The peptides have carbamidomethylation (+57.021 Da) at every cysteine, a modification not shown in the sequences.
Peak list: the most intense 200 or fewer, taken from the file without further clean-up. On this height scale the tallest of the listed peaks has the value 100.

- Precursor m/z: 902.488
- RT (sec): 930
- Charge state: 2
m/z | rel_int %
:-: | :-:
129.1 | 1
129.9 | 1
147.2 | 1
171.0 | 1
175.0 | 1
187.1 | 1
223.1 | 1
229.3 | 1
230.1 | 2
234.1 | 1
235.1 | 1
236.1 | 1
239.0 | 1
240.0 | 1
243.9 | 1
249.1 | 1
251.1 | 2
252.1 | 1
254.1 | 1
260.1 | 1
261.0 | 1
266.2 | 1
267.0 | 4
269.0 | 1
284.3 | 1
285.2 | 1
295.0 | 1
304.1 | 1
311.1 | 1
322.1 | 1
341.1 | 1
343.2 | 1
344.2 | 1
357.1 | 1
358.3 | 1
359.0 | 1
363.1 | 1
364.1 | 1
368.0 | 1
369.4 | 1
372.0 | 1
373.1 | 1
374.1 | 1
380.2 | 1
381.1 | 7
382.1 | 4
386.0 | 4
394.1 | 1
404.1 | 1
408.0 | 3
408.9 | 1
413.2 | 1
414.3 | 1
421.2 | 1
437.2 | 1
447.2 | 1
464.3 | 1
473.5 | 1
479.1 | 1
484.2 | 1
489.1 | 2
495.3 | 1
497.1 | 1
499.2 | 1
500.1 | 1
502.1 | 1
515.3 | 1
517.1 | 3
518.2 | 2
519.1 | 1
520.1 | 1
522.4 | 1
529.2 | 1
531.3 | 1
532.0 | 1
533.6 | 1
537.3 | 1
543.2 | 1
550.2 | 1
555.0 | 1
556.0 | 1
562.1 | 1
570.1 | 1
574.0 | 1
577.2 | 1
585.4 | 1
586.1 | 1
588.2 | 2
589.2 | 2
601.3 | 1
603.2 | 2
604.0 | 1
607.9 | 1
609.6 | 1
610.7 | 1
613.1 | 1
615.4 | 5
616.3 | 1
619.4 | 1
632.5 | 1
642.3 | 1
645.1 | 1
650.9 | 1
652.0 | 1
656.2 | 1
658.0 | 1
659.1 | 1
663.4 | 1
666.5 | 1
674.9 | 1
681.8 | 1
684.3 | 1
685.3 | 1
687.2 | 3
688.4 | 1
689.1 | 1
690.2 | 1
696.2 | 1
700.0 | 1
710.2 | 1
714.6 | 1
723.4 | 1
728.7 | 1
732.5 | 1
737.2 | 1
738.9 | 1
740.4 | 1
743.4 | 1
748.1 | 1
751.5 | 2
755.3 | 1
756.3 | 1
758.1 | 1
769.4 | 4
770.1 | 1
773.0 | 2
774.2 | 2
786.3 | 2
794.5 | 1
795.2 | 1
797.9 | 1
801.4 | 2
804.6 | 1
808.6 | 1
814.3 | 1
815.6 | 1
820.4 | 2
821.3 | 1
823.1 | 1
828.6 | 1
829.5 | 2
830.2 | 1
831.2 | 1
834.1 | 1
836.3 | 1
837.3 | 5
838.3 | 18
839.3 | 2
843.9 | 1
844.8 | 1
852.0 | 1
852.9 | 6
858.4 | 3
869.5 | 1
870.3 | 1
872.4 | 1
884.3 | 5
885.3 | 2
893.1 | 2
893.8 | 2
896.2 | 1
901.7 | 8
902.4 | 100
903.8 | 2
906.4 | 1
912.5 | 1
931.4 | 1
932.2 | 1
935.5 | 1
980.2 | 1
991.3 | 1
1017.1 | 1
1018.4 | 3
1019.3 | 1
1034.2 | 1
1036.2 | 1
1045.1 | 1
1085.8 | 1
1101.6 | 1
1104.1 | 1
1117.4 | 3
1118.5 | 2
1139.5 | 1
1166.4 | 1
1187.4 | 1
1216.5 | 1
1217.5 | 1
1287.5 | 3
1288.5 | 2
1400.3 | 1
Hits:
#1 HEHIAVVSTQVTQNLK, 99%
Modified residues: none | Chemical formula: C78H130N24O25 | Theoretical neutral mass: 1802.9639 Da | Matched intensity: 15% | Cleavages seen: 11 of 15 | Protein match: Protein ROP (Rop, Q07327) | Residues: 302-317 | Neutral mass: 1802.961 Da
What each peak is: 769.4: y14++ | 267.0: b2 | 386.0: b3-H2O | 1018.4: y9 | 1117.4: y10 | 1287.5: y12 | 517.1: b4 | 687.2: b6 | 786.3: b7 | 773.0: b14++ | 603.2: y5 | 1118.5: y10 isotope | 588.2: b5 | 829.5: b15++ | 1288.5: y12 isotope | 489.1: a4 | 502.1: y4 | 931.4: y8 | 1019.3: y9 isotope | 374.1: y3 | 260.1: y2 | 499.2: b4-H2O | 239.0: a2 | 357.1: y3-NH3 | 688.4: b6 isotope | 586.1: y5-NH3 | 484.2: y4-H2O | 684.3: y6-H2O

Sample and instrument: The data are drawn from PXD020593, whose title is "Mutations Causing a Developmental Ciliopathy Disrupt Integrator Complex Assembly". Species listed for the study: Drosophila melanogaster and Homo sapiens. Experimental condition: strain: S2. The peptides come from proteins digested with trypsin. Analysis was carried out on Orbitrap Fusion. Fragments were measured at unit resolution, so match them within 0.5 m/z.